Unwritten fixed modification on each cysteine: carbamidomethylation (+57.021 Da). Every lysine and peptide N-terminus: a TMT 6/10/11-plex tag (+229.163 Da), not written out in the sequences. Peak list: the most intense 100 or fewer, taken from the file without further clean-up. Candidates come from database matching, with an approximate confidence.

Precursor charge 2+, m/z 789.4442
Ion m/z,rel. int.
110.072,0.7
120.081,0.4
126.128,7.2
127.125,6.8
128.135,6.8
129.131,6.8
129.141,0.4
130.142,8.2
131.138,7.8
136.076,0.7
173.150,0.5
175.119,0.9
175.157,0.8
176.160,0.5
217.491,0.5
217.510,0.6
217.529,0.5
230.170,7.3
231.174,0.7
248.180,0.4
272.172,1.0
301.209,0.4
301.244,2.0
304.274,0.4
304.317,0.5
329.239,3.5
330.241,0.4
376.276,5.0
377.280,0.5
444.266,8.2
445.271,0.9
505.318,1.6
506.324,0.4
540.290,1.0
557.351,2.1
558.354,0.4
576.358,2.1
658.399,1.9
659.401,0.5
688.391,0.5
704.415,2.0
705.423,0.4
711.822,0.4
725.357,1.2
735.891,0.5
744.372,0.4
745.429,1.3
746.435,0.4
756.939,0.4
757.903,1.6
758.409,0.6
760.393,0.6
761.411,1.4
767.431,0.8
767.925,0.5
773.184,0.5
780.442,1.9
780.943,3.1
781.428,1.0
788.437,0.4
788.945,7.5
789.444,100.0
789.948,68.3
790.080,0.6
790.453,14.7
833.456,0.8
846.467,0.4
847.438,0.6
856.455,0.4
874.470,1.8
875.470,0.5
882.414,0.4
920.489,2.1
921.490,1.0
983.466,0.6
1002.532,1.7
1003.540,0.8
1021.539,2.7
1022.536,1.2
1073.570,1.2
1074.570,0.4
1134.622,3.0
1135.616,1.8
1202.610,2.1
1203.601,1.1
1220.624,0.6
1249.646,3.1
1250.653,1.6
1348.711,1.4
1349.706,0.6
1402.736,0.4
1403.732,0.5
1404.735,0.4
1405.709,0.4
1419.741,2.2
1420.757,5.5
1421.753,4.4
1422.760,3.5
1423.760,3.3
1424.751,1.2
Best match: VDLTSEQAEK
Est. probability: 99%
Elemental formula: C62[13C]8H118N14[15N]2O24 | Theoretical neutral mass: 1576.8714 Da | Bond coverage: 9 of 9 | Order taken from the database: none
Peak labels:
* 376.276 = y1
* 505.318 = y2
* 576.358 = y3
* 704.415 = y4
* 833.456 = y5
* 920.489 = y6
* 1021.539 = y7
* 1134.622 = y8
* 1249.646 = y9
* 329.239 = b1
* 444.266 = b2
* 557.351 = b3
* 658.399 = b4
* 745.429 = b5
* 874.470 = b6
* 1002.532 = b7
* 1073.570 = b8
* 1202.610 = b9
* 856.455 = b6-H2O
* 301.244 = a1
* 780.442 = p-H2O²⁺
* 789.444 = p²⁺
* 230.170 = whole tag
* 126.128 = tag reporter
* 127.125 = tag reporter
* 128.135 = tag reporter
* 129.131 = tag reporter
* 129.141 = tag reporter
* 130.142 = tag reporter
* 131.138 = tag reporter
* 231.174 = whole tag M+1
* 330.241 = b1 M+1
* 377.280 = y1 M+1
* 445.271 = b2 M+1
* 506.324 = y2 M+1
* 558.354 = b3 M+1
* 659.401 = b4 M+1
* 705.423 = y4 M+1
* 746.435 = b5 M+1
* 780.943 = p-H2O²⁺ M+1
* 789.948 = p²⁺ M+1
* 790.453 = p²⁺ M+2
* 875.470 = b6 M+1
* 921.490 = y6 M+1
* 1003.540 = b7 M+1
* 1022.536 = y7 M+1
* 1074.570 = b8 M+1
* 1135.616 = y8 M+1
* 1250.653 = y9 M+1

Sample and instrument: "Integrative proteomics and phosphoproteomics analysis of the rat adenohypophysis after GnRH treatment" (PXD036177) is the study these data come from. Sample origin: Rattus norvegicus. Sample details: material: adenohypophysis; multiplexed conditions: negative control and GnRH (gonadorelin) treated. Proteolytic enzyme: trypsin. Instrument: Q Exactive HF (fragmentation by HCD).